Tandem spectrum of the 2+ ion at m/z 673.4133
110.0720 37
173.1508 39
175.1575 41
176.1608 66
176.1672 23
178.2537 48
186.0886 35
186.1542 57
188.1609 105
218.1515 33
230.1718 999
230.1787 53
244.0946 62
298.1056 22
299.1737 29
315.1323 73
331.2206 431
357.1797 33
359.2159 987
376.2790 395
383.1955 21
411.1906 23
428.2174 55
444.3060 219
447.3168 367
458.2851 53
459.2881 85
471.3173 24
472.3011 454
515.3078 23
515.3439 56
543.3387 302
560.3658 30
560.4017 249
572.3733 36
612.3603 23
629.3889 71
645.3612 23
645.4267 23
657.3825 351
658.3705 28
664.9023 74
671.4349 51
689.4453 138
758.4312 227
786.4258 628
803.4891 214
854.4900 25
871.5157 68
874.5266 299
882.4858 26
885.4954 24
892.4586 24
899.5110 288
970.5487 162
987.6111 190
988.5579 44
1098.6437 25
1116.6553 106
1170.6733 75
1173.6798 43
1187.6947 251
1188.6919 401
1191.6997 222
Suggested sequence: (+229.16)-EIANELAK(+229.16) (prob. 99%)
Modified residues: a TMT 6/10/11-plex tag on the N-terminus and a TMT 6/10/11-plex tag on K8
Elemental formula: C54[13C]8H106N12[15N]2O18
Error: +7.6 ppm
Order not shown by the fragments: none
Assigned peaks: y1 (376.2790); y2 (447.3168); y3 (560.4017); y4 (689.4453); y5 (803.4891); y6 (874.5266); y7 (987.6111); b1 (359.2159); b2 (472.3011); b3 (543.3387); b4 (657.3825); b5 (786.4258); b6 (899.5110); b7 (970.5487); y4-H2O (671.4349); b6-NH3 (882.4858); a1 (331.2206); a2 (444.3060); a3 (515.3439); a4 (629.3889); a5 (758.4312); a6 (871.5157); parent-NH3 2+ (664.9023); internal AN (186.0886); internal NE (244.0946); internal IAN (299.1737); internal ANE (315.1323); internal NEL (357.1797); internal IANE (428.2174); whole tag (230.1718)

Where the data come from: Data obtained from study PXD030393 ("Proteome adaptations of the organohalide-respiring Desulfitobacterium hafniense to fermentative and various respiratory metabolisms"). Species sampled: Desulfitobacterium hafniense DCB-2. Conditions of this sample: strain: DCB-2; material: cells; extract: OFF-Gel peptide fraction; fraction: 02. Enzyme used for proteolysis: trypsin. Instrument = Orbitrap Fusion Lumos; fragmentation = HCD.